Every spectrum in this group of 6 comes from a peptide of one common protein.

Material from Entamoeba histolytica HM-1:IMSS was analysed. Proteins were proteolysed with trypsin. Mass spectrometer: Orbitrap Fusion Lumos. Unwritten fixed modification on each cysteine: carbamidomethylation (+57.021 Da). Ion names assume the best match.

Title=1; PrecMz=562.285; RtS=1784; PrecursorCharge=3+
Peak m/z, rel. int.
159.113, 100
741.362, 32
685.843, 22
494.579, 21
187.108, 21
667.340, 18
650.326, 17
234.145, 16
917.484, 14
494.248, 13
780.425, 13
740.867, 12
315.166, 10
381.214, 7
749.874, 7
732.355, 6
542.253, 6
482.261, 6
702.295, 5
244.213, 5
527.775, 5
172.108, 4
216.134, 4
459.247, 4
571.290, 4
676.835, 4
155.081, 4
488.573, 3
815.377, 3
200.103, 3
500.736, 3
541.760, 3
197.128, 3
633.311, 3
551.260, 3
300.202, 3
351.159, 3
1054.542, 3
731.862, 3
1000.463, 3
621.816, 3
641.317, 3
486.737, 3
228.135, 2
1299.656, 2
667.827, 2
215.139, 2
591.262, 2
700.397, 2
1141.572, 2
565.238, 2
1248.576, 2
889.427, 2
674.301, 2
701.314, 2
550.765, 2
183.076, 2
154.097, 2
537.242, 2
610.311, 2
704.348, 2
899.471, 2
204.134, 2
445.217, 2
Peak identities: a2 (159.113); internal QA-CO (172.108); b2 (187.108); internal QA (200.103); y2-H2O (216.134); internal VQ (228.135); y2 (234.145); b3 (315.166); y3 (381.214); y8^2+ (459.247); y4 (482.261); y9^2+ (527.775); y10^2+ (571.290); y11^2+ (621.816); y12-H2O^2+ (641.317); y12^2+ (650.326); y6 (667.340); y13-H2O^2+ (676.835); y13^2+ (685.843); y14-H2O^2+ (740.867); y14-NH3^2+ (741.362); y14^2+ (749.874); y7 (780.425); y8-H2O (899.471); y8 (917.484); y9 (1054.542); y10 (1141.572); y12 (1299.656)
First choice: SVQAGTSHHLGQTFSK
Match confidence: 99%

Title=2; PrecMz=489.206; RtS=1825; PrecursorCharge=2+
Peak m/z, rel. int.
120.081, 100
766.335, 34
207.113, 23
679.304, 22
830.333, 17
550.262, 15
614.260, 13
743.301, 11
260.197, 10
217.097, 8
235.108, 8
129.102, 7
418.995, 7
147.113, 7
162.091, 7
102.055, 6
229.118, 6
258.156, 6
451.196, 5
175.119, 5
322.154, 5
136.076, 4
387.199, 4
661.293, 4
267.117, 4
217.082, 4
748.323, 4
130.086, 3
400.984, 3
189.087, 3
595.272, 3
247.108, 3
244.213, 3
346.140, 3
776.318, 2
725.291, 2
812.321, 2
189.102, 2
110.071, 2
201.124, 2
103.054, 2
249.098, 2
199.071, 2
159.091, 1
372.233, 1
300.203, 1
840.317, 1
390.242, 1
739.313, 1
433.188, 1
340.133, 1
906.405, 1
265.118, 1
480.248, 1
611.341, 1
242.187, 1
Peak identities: immonium E (102.055); immonium F (120.081); immonium Y (136.076); y1 (175.119); internal SE-CO (189.087); internal SE-H2O (199.071); a2 (207.113); internal SE (217.082); b2-H2O (217.097); b2 (235.108); y2-CH4SO (258.156); y2 (322.154); b3-H2O (346.140); y3-CH4SO (387.199); y3-H2O (433.188); y3 (451.196); y4-CH4SO (550.262); y4 (614.260); y5-CH4SO (679.304); y5-H2O (725.291); y5 (743.301); y6-CH4SO (766.335); y6-H2O (812.321); y6 (830.333)
First choice: FSEYEM(+15.99)R
Match confidence: 99%

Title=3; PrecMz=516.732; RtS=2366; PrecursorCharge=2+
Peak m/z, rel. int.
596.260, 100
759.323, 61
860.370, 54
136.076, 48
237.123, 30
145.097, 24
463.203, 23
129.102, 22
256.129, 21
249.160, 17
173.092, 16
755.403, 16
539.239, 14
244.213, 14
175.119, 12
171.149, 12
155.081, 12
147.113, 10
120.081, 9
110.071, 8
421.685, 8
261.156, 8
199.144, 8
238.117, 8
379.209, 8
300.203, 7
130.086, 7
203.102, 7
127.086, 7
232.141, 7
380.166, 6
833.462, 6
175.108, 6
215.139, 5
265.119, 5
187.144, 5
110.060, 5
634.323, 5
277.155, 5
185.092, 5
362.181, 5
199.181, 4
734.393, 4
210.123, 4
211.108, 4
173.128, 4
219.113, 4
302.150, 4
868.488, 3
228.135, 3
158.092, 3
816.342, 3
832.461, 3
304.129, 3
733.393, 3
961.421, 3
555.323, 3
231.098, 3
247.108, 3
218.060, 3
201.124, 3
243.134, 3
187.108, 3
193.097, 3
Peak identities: immonium F (120.081); immonium Y (136.076); a2 (145.097); b2-H2O (155.081); y1-NH3 (158.092); b2 (173.092); internal TT-CO (175.108); y1 (175.119); internal TT-H2O (185.092); internal TT (203.102); internal GC (218.060); y2 (232.141); internal TY-CO (237.123); internal TY-H2O (247.108); b3-H2O (256.129); internal TY (265.119); y3-NH3 (362.181); y3 (379.209); y6^2+ (380.166); y7-H2O^2+ (421.685); y4 (539.239); y5 (596.260); y6 (759.323); y7 (860.370); y8 (961.421)
First choice: ATTYGCFGR
Match confidence: 99%

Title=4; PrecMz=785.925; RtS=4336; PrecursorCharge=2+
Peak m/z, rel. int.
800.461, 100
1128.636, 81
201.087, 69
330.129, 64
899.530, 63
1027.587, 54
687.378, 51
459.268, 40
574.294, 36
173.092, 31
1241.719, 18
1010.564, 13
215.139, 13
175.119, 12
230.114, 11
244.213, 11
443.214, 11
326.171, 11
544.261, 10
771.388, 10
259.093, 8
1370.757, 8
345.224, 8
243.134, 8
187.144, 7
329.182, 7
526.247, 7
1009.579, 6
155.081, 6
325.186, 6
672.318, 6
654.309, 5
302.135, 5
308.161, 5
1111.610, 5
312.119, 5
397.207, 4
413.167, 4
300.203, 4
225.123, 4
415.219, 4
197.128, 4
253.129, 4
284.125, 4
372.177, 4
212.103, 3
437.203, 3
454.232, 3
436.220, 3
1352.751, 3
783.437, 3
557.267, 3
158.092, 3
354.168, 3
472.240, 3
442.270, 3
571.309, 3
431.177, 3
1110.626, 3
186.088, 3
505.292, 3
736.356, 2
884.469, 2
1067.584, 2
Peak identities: y1-NH3 (158.092); a2 (173.092); y1 (175.119); internal LT-CO (187.144); internal LT-H2O (197.128); b2 (201.087); internal TQ-H2O (212.103); internal LT (215.139); internal EL-H2O (225.123); internal TQ (230.114); internal EL (243.134); internal EE (259.093); a3 (302.135); b3-H2O (312.119); internal TQV (329.182); b3 (330.129); y3 (345.224); internal EEL-H2O (354.168); internal EEL (372.177); a4 (415.219); b4 (443.214); y4 (459.268); internal ELTQ (472.240); y9-H2O^2+ (505.292); b5-H2O (526.247); b5 (544.261); y5-NH3 (557.267); y5 (574.294); b6-H2O (654.309); b6 (672.318); y6 (687.378); b7 (771.388); y7-NH3 (783.437); y7 (800.461); b8 (884.469); y8 (899.530); y9-H2O (1009.579); y9-NH3 (1010.564); y9 (1027.587); y10-H2O (1110.626); y10-NH3 (1111.610); y10 (1128.636); y11 (1241.719); y12-H2O (1352.751); y12 (1370.757)
First choice: AEELTQVLIDNGIR
Match confidence: 99%

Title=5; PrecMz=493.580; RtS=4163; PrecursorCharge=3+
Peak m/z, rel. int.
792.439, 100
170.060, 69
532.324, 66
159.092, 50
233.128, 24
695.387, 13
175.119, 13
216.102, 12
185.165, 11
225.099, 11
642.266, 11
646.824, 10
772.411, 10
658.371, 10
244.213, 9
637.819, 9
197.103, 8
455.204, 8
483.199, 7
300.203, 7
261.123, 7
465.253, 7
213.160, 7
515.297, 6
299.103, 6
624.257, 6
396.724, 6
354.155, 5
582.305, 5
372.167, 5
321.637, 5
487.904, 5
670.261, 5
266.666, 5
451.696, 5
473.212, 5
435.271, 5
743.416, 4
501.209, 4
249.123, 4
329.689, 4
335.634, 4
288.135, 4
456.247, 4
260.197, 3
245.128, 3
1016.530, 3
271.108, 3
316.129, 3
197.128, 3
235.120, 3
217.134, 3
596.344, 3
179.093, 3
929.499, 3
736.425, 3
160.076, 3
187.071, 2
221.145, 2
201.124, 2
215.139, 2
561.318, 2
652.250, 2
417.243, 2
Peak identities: immonium W (159.092); y1 (175.119); internal SH-CO (197.103); internal PF-CO (217.134); internal SH (225.099); internal PY-CO (233.128); internal HP (235.120); internal PF (245.128); internal PY (261.123); y4^2+ (266.666); a2 (288.135); b2 (316.129); internal FSH-H2O (354.155); internal FSH (372.167); y6^2+ (396.724); y3 (435.271); y7^2+ (465.253); prec-NH3^3+ (487.904); internal EFSH (501.209); y4-NH3 (515.297); y4 (532.324); y9^2+ (582.305); y10-H2O^2+ (637.819); y10^2+ (646.824); y5 (695.387); y6 (792.439); y7 (929.499); y8 (1016.530)
First choice: WEFSHPYPFIR
Match confidence: 99%

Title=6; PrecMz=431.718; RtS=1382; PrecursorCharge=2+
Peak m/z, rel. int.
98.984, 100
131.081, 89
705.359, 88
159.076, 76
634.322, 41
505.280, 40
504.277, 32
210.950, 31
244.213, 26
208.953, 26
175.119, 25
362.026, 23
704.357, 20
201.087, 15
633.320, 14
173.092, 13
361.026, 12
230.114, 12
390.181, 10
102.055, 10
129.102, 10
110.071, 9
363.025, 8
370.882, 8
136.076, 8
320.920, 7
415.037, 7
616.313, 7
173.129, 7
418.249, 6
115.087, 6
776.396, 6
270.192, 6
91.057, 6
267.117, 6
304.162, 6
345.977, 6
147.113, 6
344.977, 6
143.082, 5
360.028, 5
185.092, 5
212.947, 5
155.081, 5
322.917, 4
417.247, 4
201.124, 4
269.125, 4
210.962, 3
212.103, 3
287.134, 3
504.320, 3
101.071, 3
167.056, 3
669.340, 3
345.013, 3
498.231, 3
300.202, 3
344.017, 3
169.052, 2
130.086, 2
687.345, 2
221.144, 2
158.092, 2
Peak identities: immonium E (102.055); a2 (131.081); y1-NH3 (158.092); b2 (159.076); y1 (175.119); b3-H2O (212.103); b3 (230.114); y2-NH3 (287.134); y2 (304.162); y3 (417.247); y4 (504.277); y5 (633.320); y6 (704.357)
First choice: SAAESIER
Match confidence: 99%

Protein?
Proline--tRNA ligase (EHI_040400, C4M2G9).

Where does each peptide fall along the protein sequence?
WEFSHPYPFIR (176-186), SVQAGTSHHLGQTFSK (258-273), AEELTQVLIDNGIR (344-357), FSEYEMR (372-378), SAAESIER (478-485), ATTYGCFGR (526-534).

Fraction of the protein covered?
Coverage = 65/536 residues = 12%.